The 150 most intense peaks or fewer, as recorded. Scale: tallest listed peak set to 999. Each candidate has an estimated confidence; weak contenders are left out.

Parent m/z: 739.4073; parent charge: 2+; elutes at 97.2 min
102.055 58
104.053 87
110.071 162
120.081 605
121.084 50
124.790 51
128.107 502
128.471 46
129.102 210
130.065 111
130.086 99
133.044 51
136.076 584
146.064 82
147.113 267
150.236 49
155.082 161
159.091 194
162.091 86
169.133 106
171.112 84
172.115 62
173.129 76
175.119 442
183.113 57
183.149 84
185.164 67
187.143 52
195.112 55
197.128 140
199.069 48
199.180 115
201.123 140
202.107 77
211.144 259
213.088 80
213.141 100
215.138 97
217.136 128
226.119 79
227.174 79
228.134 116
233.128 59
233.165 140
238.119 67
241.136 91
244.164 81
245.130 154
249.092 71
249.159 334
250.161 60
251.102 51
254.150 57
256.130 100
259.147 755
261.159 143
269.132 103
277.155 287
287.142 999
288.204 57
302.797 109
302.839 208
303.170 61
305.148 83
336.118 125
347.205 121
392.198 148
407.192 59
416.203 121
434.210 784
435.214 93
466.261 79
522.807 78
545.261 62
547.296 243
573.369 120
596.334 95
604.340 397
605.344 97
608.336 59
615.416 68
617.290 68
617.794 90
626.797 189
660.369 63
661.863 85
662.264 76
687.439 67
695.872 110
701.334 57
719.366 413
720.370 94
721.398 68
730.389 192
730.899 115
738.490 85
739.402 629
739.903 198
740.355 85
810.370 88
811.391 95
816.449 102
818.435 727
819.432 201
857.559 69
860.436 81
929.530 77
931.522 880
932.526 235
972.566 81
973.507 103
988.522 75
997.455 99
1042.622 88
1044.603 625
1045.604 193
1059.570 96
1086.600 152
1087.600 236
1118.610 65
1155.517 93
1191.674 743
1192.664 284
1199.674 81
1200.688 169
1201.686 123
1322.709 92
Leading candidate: (ac)-IMFLLVDKETAR (more likely than not, 65%)
Neutral mass: 1476.800 Da
Peak identities:
ion	m/z
immonium E	102.055
immonium M	104.053
immonium F	120.081
immonium F M+1	121.084
a1	128.107
y1	175.119
internal-LL-CO	199.180
internal-LL	227.174
internal-FL-CO	233.165
a2	259.147
internal-FL	261.159
b2-H2O	269.132
b2	287.142
y3	347.205
internal-MFL	392.198
b3-H2O	416.203
b3	434.210
b3 M+1	435.214
y8²⁺	466.261
y9²⁺	522.807
b4	547.296
y10²⁺	596.334
y5	604.340
y5 M+1	605.344
b5	660.369
y11²⁺	661.863
y6	719.366
y6 M+1	720.370
prec²⁺	739.402
prec²⁺ M+1	739.903
y7	818.435
y7 M+1	819.432
y8	931.522
y8 M+1	932.526
y9	1044.603
y9 M+1	1045.604
y10	1191.674
y11	1322.709

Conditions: This one is from Mus musculus. Digestion of the proteins employed trypsin. Note that fragmentation was by HCD.